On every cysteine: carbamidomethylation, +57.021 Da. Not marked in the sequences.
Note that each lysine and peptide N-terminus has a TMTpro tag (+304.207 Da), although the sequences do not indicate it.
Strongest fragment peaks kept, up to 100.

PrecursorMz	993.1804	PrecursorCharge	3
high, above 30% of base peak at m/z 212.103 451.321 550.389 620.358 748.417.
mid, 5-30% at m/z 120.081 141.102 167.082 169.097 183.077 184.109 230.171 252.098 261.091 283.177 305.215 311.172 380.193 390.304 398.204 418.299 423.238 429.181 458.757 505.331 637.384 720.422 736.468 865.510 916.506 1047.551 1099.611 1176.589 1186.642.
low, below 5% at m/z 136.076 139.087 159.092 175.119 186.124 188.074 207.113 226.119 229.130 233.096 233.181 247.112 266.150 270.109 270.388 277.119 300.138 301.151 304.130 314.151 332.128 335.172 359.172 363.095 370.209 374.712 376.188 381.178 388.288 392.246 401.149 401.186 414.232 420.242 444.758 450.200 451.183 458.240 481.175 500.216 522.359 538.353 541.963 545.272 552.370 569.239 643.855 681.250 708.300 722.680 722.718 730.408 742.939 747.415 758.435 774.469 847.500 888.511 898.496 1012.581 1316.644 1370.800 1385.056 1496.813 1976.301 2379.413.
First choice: LSDQPAMEASFPNVSSFEWVK [very high, 99%]
Modifications: only the fixed ones; Elemental formula: C123[13C]14H207N27[15N]4O40S; Monoisotopic mass: 2976.5188 Da; Precursor mass error: +0.2 ppm; Explained intensity: 75%; Backbone bonds with an ion: 15 of 20; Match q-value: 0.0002; Taxon: Rattus norvegicus; Precursor neutral mass: 2976.519 Da
Annotated peaks: {"451.321": "y1+", "550.389": "y2+", "736.468": "y3+", "865.510": "y4+", "1012.581": "y5+", "1099.611": "y6+", "1186.642": "y7+", "1496.813": "y10+", "418.299": "b1+", "505.331": "b2+", "620.358": "b3+", "748.417": "b4+", "916.506": "b6+", "1047.551": "b7+", "1176.589": "b8+", "847.500": "y4-H2O+", "730.408": "b4-H2O+", "898.496": "b6-H2O+", "1316.644": "b10-H2O+", "390.304": "a1+", "720.422": "a4+", "888.511": "a6+", "141.102": "internal-PA-CO", "169.097": "internal-PA", "184.109": "internal-PN-CO", "212.103": "internal-PN", "226.119": "internal-QP", "233.096": "internal-ME-CO", "261.091": "internal-ME", "277.119": "internal-FE", "300.138": "internal-PAM", "301.151": "internal-NVS", "311.172": "internal-PNV", "332.128": "internal-AME", "359.172": "internal-FPN", "398.204": "internal-PNVS", "429.181": "internal-PAME", "451.183": "internal-SSFE", "458.240": "internal-FPNV", "500.216": "internal-PAMEA", "120.081": "Imm-F", "159.092": "Imm-W", "305.215": "intact tag"}

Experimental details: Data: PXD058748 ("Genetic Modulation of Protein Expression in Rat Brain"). The material is from Rattus norvegicus. Conditions of this sample: material: whole brain. The protease used was trypsin. Spectra were recorded on Orbitrap Fusion using HCD fragmentation.